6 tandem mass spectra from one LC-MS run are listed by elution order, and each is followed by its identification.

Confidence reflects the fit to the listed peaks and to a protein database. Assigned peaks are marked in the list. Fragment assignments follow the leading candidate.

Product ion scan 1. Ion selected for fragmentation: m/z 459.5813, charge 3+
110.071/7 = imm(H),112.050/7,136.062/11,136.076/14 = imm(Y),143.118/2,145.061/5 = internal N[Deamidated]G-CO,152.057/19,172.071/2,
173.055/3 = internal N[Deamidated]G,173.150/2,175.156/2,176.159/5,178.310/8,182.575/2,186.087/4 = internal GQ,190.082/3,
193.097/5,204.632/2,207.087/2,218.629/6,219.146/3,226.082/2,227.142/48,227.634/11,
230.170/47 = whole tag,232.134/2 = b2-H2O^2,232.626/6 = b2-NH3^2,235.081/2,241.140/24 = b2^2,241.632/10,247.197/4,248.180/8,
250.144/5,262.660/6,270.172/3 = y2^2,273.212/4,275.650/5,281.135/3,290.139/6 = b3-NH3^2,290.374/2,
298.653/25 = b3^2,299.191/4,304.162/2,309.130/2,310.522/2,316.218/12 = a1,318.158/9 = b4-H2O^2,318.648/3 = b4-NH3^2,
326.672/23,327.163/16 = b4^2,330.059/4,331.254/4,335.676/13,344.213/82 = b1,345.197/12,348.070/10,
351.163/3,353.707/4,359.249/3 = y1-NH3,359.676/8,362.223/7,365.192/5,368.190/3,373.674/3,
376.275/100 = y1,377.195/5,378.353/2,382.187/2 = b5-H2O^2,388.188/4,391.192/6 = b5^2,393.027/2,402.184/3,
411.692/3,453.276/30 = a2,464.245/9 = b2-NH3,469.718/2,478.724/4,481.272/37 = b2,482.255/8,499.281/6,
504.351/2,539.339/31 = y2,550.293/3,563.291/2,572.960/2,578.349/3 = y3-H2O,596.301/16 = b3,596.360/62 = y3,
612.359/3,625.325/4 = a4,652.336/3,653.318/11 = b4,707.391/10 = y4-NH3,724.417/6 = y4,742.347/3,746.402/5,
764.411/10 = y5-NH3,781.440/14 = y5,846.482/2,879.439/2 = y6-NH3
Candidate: [TMT6plex]-NHN[Deamidated]GQGYK[TMT6plex]
Assignment confidence: near certain
Elemental formula: C54[13C]8H95N15[15N]2O18 | Monoisotopic mass: 1375.7250 Da | Species: Mus musculus | Precursor neutral mass: 1375.722 Da | Order taken from the database: none

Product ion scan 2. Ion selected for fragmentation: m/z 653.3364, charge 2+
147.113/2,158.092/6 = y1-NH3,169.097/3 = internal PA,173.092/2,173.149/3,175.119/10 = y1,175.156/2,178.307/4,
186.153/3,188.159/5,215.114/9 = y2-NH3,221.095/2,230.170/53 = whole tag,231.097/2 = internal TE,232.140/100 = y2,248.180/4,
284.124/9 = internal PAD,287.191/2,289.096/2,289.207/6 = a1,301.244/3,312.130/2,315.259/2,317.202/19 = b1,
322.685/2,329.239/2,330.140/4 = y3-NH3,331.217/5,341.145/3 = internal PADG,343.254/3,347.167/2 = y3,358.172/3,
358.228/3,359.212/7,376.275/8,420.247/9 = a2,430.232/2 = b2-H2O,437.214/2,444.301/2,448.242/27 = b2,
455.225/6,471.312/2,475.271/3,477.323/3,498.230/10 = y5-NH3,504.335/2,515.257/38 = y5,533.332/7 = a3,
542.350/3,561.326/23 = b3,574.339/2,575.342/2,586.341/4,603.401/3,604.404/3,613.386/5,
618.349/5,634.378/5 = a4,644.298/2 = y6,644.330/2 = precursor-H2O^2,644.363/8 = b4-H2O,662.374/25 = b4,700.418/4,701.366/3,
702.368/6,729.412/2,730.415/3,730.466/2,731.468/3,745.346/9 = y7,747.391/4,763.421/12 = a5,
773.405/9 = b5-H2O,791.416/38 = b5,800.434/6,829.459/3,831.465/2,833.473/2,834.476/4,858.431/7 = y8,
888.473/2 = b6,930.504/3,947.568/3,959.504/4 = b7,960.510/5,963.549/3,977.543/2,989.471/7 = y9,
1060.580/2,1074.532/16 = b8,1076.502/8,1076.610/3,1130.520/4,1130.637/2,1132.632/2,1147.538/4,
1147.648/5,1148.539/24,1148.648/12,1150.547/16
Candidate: [TMT6plex]-SMLTEPADGR
Assignment confidence: near certain
Elemental formula: C51[13C]4H93N14[15N]O19S | Monoisotopic mass: 1304.6597 Da | Species: Mus musculus | Precursor neutral mass: 1304.658 Da | Order taken from the database: none

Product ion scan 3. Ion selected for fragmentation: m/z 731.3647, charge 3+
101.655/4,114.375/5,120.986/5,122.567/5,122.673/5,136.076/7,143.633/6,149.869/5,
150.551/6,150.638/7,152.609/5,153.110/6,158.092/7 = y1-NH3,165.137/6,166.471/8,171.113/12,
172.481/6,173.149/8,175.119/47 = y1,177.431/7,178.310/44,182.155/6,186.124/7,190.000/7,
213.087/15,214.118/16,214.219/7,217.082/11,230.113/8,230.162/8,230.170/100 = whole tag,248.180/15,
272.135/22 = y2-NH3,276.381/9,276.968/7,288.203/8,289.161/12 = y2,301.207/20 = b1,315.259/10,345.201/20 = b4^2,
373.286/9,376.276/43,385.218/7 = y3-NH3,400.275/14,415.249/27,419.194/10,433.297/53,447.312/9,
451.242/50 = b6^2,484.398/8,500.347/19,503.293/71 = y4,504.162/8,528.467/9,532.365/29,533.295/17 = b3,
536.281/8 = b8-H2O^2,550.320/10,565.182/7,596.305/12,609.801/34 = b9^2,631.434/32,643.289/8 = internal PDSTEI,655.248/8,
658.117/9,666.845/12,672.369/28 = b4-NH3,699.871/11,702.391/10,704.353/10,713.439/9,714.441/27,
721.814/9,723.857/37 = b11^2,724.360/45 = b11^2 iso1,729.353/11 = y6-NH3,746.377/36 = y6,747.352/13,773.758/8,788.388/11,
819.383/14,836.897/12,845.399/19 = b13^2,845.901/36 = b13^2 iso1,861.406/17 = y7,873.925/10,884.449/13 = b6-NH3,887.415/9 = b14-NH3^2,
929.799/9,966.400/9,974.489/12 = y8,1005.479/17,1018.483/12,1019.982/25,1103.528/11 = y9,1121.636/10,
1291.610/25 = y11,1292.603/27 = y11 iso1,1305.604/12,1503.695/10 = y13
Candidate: [TMT6plex]-ATMRPDSTEIDQDTINR
Assignment confidence: near certain
Elemental formula: C86[13C]4H151N26[15N]O34S | Monoisotopic mass: 2191.0742 Da | Species: Mus musculus | Precursor neutral mass: 2191.072 Da | Order taken from the database: T2-M3, P5-D6, S7-T8, Q12-D13, T14-I15

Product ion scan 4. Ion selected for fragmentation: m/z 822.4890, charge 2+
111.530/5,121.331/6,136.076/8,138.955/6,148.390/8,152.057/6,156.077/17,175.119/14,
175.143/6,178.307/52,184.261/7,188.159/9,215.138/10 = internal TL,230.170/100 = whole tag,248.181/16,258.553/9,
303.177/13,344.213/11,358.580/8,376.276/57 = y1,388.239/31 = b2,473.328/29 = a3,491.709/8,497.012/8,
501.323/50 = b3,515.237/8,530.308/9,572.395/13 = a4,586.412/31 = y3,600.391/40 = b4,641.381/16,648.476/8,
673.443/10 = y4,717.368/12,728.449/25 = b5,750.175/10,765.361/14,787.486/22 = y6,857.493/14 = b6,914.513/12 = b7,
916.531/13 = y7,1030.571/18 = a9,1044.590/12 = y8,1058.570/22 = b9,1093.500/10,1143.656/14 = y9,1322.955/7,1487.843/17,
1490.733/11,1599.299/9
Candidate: [TMT6plex]-GTLVQEGGSPIK[TMT6plex]
Assignment confidence: near certain
Elemental formula: C67[13C]8H128N16[15N]2O22 | Monoisotopic mass: 1642.9660 Da | Species: Mus musculus | Precursor neutral mass: 1642.963 Da | Order taken from the database: G1-T2, P10-I11

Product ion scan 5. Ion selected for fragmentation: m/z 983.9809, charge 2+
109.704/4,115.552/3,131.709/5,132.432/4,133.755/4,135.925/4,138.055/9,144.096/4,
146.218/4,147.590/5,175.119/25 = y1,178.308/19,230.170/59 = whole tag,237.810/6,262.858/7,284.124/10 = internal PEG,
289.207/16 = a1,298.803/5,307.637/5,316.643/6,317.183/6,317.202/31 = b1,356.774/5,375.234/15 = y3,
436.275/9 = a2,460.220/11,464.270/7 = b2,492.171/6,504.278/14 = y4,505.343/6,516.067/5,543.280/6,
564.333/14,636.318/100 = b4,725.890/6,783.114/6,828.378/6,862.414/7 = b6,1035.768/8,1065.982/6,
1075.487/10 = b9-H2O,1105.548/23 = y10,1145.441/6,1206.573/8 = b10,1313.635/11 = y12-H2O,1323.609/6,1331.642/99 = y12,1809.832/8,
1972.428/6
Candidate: [TMT6plex]-SFGDPEGSSLQEESLR
Assignment confidence: near certain
Elemental formula: C80[13C]4H132N21[15N]O32 | Monoisotopic mass: 1965.9483 Da | Precursor neutral mass: 1965.947 Da | Order taken from the database: G3-D4, P5-E6, G7-L10, Q11-E12, S14-L15

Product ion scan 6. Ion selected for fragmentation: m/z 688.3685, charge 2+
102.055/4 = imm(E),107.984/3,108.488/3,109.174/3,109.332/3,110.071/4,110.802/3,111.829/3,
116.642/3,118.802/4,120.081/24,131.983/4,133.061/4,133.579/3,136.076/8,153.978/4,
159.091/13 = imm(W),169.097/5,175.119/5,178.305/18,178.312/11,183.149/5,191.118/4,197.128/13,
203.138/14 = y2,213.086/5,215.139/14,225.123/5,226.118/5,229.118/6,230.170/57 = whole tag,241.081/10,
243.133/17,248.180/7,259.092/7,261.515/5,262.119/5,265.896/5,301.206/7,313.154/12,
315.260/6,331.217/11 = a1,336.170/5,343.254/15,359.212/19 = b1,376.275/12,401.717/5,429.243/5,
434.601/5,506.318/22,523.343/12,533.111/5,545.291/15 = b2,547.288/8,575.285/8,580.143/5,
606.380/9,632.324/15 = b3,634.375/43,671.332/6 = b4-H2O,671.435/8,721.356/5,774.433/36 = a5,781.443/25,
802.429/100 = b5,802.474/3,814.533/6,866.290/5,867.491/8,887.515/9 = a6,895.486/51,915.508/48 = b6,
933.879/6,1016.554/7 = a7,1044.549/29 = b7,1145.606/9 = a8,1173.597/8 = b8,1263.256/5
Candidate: [TMT6plex]-EWSGLLEELA
Assignment confidence: near certain
Elemental formula: C60[13C]4H99N12[15N]O20 | Monoisotopic mass: 1374.7234 Da | Species: Mus musculus | Precursor neutral mass: 1374.722 Da | Order taken from the database: G4-L5, L9-A10

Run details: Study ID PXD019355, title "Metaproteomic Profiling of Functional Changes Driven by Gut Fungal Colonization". This one is from Mus musculus. Jejunal tissue lysed by bead-beating, trypsin digested, TMT 6-plex labelled, C18 nanoLC 120 min gradient, Orbitrap Fusion Lumos with MS2 and MS3 (SPS) acquisition. Sample conditions: material: jejunal tissue. Peptides were generated by digestion with trypsin. Fragment spectra were generated by HCD and measured on Orbitrap Fusion Lumos.